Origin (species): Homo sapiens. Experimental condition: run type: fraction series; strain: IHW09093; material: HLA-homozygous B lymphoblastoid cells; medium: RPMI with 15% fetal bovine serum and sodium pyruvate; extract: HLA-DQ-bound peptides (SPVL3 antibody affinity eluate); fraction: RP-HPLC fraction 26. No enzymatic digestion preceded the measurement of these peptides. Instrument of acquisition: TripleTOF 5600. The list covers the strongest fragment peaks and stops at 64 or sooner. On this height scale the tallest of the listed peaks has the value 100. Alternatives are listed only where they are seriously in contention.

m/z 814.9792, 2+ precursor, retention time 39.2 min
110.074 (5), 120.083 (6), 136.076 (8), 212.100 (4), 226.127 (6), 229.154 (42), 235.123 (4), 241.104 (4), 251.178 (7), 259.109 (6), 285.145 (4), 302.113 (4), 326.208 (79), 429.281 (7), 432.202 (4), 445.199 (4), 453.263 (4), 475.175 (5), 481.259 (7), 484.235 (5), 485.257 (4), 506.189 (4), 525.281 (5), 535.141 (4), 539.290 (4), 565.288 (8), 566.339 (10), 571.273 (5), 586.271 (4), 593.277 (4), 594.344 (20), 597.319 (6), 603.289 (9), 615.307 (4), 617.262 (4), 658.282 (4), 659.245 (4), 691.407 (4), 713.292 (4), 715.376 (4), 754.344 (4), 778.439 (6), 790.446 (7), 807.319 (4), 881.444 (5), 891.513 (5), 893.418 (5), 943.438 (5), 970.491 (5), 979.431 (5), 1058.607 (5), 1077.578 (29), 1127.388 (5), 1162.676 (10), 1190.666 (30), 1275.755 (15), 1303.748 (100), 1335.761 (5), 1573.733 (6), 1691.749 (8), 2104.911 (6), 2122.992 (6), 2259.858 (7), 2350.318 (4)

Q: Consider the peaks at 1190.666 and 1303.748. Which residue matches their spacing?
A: Difference 113.082, in line with leucine or isoleucine (L/I) (residue mass 113.084).

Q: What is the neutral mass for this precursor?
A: It comes to 1627.944 Da, via (m/z − 1.00728) × 2.

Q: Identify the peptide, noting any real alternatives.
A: LPVFHPVTGEIIPPL
How sure: near certain, 99%

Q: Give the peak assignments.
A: 110.074 [H immonium], 120.083 [F immonium], 229.154 [y2], 326.208 [y3], 481.259 [internal-PVFH], 539.290 [b10 2+], 594.344 [b5], 891.513 [b8], 1077.578 [b10], 1190.666 [b11], 1275.755 [a12], 1303.748 [b12]

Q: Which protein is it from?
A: Epsilon-sarcoglycan (SGCE, O43556), residues 387 to 401.

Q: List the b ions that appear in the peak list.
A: b5, b8, b10, b11 and b12.

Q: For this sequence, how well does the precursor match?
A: Theoretical m/z = 814.9742, thus error = +6.2 ppm.

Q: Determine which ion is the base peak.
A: The peak at m/z 1303.748 comes from b12, that is, the first 12 residues (LPVFHPVTGEII), charge 1+.